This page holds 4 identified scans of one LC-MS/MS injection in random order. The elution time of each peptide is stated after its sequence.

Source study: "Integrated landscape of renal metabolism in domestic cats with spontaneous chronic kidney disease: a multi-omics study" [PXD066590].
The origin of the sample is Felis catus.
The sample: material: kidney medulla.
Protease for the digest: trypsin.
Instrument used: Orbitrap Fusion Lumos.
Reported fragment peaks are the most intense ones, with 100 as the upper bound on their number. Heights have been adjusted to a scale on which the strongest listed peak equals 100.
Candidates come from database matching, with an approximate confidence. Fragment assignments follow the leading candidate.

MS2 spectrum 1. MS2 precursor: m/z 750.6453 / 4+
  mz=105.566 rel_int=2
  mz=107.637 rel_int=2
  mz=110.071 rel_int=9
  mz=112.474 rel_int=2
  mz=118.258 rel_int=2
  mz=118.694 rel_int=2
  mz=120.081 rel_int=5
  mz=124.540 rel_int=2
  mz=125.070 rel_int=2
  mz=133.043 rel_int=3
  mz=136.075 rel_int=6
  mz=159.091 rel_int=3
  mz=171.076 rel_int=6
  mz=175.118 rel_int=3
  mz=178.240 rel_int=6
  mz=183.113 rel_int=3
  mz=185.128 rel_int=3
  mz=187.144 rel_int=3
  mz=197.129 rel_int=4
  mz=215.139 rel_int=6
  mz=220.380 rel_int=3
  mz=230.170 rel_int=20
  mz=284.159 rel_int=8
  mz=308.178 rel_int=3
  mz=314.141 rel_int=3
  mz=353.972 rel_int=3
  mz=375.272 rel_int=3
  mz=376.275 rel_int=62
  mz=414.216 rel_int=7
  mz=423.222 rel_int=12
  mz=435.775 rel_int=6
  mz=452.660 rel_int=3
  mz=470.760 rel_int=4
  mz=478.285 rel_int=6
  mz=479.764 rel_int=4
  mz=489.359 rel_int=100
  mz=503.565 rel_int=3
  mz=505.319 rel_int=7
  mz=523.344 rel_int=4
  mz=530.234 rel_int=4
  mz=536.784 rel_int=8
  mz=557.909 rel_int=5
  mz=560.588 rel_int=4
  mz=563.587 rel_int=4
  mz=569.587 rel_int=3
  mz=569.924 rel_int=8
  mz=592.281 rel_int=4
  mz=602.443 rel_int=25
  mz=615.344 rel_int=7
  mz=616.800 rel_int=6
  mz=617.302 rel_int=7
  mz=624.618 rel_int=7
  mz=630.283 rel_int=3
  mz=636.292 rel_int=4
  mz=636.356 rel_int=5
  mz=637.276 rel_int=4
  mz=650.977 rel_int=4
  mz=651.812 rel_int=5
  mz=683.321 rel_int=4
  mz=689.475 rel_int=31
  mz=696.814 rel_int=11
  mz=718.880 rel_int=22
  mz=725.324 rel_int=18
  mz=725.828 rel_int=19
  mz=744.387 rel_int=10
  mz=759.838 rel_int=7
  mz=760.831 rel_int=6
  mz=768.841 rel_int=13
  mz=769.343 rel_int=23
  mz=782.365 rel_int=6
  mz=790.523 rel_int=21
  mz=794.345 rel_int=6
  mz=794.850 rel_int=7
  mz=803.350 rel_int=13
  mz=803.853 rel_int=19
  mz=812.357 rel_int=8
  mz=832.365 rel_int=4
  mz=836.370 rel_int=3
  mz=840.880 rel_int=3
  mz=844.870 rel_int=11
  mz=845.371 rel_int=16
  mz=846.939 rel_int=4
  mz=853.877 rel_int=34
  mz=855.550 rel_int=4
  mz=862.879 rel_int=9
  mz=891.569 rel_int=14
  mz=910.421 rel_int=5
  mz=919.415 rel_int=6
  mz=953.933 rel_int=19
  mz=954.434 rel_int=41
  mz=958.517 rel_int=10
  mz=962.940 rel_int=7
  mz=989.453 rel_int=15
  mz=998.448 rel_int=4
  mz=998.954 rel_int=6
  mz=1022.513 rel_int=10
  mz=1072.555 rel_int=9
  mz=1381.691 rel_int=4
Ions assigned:
376.275 y_1 +K[TMT6plex]
489.359 y_2 +L
602.443 y_3 +I
689.475 y_4 +S
790.523 y_5 +T
891.569 y_6 +T
478.285 b_2 +[TMT6plex]-TF
615.344 b_3 +H
308.178 b_3++
744.387 b_4 +E
423.222 b_5++ +T
958.517 b_6 +L
479.764 b_6++
1072.555 b_7 +N
536.784 b_7++
616.800 b_8++ +C[Carbamidomethyl]
696.814 b_9++ +C[Carbamidomethyl]
725.324 b_10++ +G
768.841 b_11++ +S
812.357 b_12++ +S
862.879 b_13++ +T
919.415 b_14++ +L
962.940 b_15++ +S
998.448 b_16++ +A
414.216 b_5-H2O++
470.760 b_6-H2O++
759.838 b_11-H2O++
803.350 b_12-H2O++
853.877 b_13-H2O++
910.421 b_14-H2O++
953.933 b_15-H2O++
954.434 b_15-NH3++
989.453 b_16-H2O++
185.128 internal AL
187.144 internal TL-CO
197.129 internal TL-H2O
215.139 internal TL
110.071 Imm-H
120.081 Imm-F
133.043 Imm-C(cam)
230.170 tag ion
617.302 b_8++ isotope
725.828 b_10++ isotope
769.343 b_11++ isotope
803.853 b_12-H2O++ isotope
998.954 b_16++ isotope
First choice: [TMT6plex]-TFHETLNC[Carbamidomethyl]C[Carbamidomethyl]GSSTLSALTTSILK[TMT6plex] - 99%
Recorded at 137.1 min

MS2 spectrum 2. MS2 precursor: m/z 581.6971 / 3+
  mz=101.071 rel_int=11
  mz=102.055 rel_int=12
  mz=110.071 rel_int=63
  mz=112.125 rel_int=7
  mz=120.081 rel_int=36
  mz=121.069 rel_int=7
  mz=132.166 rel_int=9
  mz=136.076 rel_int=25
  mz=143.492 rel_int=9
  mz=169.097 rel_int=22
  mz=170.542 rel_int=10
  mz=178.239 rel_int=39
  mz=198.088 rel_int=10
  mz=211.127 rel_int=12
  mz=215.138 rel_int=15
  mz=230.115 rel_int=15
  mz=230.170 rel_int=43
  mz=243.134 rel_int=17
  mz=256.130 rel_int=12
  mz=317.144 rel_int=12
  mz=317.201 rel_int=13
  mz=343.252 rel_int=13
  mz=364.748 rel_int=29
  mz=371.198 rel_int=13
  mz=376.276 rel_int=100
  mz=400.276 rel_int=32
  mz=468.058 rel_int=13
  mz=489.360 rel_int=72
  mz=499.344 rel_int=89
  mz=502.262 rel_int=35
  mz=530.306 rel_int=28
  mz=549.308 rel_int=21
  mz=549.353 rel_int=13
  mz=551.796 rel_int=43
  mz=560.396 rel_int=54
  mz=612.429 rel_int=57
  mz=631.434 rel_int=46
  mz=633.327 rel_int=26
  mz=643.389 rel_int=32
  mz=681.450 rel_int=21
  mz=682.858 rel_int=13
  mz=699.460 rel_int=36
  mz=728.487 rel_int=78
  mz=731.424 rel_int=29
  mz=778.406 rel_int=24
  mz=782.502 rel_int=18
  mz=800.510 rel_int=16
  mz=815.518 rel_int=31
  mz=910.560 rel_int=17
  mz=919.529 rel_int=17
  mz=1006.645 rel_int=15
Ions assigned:
376.276 y_1 +K[TMT6plex]
489.360 y_2 +L
560.396 y_3 +A
631.434 y_4 +A
728.487 y_5 +P
364.748 y_5++
815.518 y_6 +S
400.276 b_2 +[TMT6plex]-AV
499.344 b_3 +V
612.429 b_4 +L
699.460 b_5 +S
800.510 b_6 +T
681.450 b_5-H2O
782.502 b_6-H2O
910.560 b_7-H2O
169.097 internal PA
230.115 internal TQ
256.130 internal SPA
317.144 internal STQ
101.071 Imm-Q
230.170 tag ion
First choice: [TMT6plex]-AVVLSTQSPAALK[TMT6plex] - 99%
Recorded at 94.0 min

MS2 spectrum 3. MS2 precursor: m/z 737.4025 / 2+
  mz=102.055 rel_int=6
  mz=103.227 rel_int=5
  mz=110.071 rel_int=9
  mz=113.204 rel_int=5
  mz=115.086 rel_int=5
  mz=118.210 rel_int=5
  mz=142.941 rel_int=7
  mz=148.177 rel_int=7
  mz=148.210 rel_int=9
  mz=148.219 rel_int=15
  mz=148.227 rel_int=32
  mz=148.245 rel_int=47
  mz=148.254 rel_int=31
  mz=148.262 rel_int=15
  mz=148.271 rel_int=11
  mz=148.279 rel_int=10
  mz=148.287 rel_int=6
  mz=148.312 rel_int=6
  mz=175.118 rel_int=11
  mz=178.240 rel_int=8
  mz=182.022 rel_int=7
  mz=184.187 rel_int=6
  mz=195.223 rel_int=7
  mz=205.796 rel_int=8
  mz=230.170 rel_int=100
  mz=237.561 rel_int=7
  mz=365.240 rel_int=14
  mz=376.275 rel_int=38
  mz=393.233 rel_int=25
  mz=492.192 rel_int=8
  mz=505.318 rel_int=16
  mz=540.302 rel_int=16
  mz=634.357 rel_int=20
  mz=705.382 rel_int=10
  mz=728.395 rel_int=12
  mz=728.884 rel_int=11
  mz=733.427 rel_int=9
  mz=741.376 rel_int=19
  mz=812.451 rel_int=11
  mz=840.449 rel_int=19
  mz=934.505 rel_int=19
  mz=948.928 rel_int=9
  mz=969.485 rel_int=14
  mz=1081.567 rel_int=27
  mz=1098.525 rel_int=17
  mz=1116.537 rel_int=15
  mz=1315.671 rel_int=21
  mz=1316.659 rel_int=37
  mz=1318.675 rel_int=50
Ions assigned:
376.275 y_1 +K[TMT6plex]
505.318 y_2 +E
634.357 y_3 +E
733.427 y_4 +V
934.505 y_6 +SN
1081.567 y_7 +F
393.233 b_1 +[TMT6plex]-Y
540.302 b_2 +F
741.376 b_4 +SN
840.449 b_5 +V
969.485 b_6 +E
1098.525 b_7 +E
365.240 a_1
812.451 a_5
728.395 precursor-H2O++
728.884 precursor-NH3++
102.055 Imm-E
230.170 tag ion
First choice: [TMT6plex]-YFSNVEEK[TMT6plex] - 99%
Recorded at 58.3 min

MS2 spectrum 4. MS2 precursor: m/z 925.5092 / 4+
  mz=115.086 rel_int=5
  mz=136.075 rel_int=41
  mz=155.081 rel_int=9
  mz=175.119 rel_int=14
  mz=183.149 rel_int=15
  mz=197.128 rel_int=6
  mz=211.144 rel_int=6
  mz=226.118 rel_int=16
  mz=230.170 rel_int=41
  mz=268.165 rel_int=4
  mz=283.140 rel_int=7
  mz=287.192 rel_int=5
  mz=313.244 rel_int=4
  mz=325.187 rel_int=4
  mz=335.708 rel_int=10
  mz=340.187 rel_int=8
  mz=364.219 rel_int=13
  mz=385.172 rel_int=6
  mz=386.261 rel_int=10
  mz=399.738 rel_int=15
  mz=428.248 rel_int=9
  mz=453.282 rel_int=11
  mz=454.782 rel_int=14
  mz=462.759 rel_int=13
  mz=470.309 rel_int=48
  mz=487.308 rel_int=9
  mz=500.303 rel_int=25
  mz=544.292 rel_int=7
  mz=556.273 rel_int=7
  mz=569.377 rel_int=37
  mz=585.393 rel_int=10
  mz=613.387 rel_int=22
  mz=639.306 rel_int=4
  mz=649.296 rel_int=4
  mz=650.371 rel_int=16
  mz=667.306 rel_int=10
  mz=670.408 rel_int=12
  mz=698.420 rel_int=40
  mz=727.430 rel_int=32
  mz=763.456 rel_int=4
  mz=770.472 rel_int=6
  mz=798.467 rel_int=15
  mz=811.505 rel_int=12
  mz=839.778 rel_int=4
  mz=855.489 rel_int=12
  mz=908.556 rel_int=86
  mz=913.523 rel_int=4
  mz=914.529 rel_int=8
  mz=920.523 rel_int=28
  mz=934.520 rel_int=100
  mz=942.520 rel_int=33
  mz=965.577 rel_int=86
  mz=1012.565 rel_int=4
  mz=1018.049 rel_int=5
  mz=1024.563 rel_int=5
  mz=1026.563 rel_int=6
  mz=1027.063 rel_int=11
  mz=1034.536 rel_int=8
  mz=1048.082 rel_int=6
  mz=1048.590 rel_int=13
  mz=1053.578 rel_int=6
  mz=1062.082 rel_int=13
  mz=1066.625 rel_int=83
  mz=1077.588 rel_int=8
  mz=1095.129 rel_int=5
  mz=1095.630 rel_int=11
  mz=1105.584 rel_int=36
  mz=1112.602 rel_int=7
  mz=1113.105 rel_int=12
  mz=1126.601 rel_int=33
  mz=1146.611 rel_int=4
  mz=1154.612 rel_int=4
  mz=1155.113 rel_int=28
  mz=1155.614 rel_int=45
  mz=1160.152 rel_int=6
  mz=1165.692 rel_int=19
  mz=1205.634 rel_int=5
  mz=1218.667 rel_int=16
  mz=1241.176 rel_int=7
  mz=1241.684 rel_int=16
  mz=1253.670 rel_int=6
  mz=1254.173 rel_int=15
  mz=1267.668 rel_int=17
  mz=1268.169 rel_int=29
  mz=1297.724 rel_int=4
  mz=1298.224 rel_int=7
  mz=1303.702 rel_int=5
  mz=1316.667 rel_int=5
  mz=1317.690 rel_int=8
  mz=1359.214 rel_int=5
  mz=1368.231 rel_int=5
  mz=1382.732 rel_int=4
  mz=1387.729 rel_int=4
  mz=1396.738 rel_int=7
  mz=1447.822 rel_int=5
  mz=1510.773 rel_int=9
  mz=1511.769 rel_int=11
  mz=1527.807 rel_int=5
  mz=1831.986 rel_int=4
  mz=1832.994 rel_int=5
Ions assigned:
175.119 y_1 +R
470.309 y_4 +PVV
569.377 y_5 +V
698.420 y_6 +E
811.505 y_7 +I
908.556 y_8 +P
454.782 y_8++
965.577 y_9 +G
1066.625 y_10 +T
1165.692 y_11 +V
1447.822 y_14 +GPQ
1831.986 y_18
1095.129 y_19++ +K[TMT6plex]
1241.176 y_21++ +YE
1297.724 y_22++ +I
287.192 b_1 +[TMT6plex]-G
386.261 b_2 +V
500.303 b_3 +N
613.387 b_4 +I
670.408 b_5 +G
727.430 b_6 +G
798.467 b_7 +A
855.489 b_8 +G
942.520 b_9 +S
1105.584 b_10 +Y
1218.667 b_11 +I
1510.773 b_13 +YE
934.520 b_14++ +K[TMT6plex]
1026.563 b_16++ +PS
1062.082 b_17++ +A
1126.601 b_18++ +E
1155.113 b_19++ +G
1267.668 b_21++ +PQ
453.282 y_4-NH3
1018.049 b_16-NH3++
1359.214 b_23-NH3++
1387.729 b_24-NH3++
585.393 a_4
770.472 a_7
914.529 a_9
1077.588 a_10
155.081 internal GP
183.149 internal PI-CO
197.128 internal VP
211.144 internal PI
226.118 internal PQ
268.165 internal GPI
283.140 internal GPQ
325.187 internal PQV
340.187 internal PIE
385.172 internal PSAE
487.308 internal EK[TMT6plex]
650.371 internal YEK[TMT6plex]
763.456 internal IYEK[TMT6plex]
136.075 Imm-Y
230.170 tag ion
1027.063 b_16++ isotope
1095.630 y_19++ isotope
1155.614 b_19++ isotope
1241.684 y_21++ isotope
1268.169 b_21++ isotope
1298.224 y_22++ isotope
1511.769 b_13 isotope
1832.994 y_18 isotope
First choice: [TMT6plex]-GVNIGGAGSYIYEK[TMT6plex]PSAEGPQVTGPIEVPVVR - 99%
Recorded at 133.0 min